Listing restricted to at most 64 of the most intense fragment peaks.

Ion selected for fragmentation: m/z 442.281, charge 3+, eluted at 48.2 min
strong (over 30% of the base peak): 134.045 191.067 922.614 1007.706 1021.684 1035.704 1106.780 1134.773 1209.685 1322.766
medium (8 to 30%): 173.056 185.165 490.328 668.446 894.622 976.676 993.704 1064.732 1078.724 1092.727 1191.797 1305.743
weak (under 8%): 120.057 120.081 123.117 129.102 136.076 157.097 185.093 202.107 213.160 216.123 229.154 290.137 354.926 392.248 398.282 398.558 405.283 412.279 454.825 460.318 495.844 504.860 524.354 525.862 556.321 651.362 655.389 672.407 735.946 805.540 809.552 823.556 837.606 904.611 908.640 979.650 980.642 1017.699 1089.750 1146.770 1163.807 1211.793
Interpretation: [Acetyl]-AAIRKKLVIVGD
Confidence: 0.99
Molecular formula: C60H109N17O16
Intensity explained: 58%
Bonds covered: 7 of 11
Precursor neutral mass: 1323.821 Da
Peak identities: 134.045 y1; 157.097 a2; 173.056 y2-H2O; 185.093 b2; 185.165 int LV-CO; 191.067 y2; 213.160 int LV; 290.137 y3; 412.279 b7^2+; 805.540 b7-H2O; 823.556 b7; 894.622 a8; 904.611 b8-H2O; 922.614 b8; 1007.706 a9; 1017.699 b9-H2O; 1035.704 b9; 1106.780 a10; 1134.773 b10; 1163.807 a11; 1191.797 b11; 1211.793 y11

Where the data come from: The sample was prepared from Homo sapiens. Sample conditions: strain: SU-DIPG35; material: cultured cells; health: diffuse intrinsic pontine glioma; medium: tumor stem medium; extract: HLA-A2 peptide pull-down (BB7.2); method: Q Exactive Plus, nanoLC-MS/MS DDA. The peptides went into the measurement without being digested by a protease.